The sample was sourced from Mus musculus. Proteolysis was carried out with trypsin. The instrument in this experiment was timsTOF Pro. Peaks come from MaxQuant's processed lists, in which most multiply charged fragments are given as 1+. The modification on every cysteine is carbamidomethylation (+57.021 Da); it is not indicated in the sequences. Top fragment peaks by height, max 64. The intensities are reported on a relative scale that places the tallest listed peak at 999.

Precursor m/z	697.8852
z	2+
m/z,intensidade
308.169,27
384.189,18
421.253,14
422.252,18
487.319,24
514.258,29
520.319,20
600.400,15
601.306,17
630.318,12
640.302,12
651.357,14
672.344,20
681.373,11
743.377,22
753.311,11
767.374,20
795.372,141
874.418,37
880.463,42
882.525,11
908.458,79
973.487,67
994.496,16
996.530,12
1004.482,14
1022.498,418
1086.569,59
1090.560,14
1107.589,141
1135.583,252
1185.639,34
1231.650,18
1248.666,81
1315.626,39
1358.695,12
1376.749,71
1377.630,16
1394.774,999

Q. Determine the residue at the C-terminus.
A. K = lysine.

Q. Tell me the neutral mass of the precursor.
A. Take the m/z, subtract 1.00728, multiply what remains by 2, and you get 1393.756 Da.

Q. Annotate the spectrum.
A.
487.319: y4
600.400: y5
996.530: y9
514.258: b4
795.372: b7
908.458: b8
1022.498: b9
1135.583: b10
1248.666: b11
1107.589: y10-H2O
640.302: b6-H2O
1004.482: b9-H2O
1231.650: b11-NH3
767.374: a7
880.463: a8
1394.774: p

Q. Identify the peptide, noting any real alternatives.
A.
1) IREDGSHINIIK (firm)

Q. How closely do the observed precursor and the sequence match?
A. The m/z calculates to 697.8912, so the error is -8.5 ppm.

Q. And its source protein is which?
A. Serine protease inhibitor Kazal-type 2 (Spink2, Q8BMY7), residues 71 to 82.

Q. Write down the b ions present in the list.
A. b4, b7, b8, b9, b10 and b11.

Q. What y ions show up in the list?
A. y4, y5 and y9.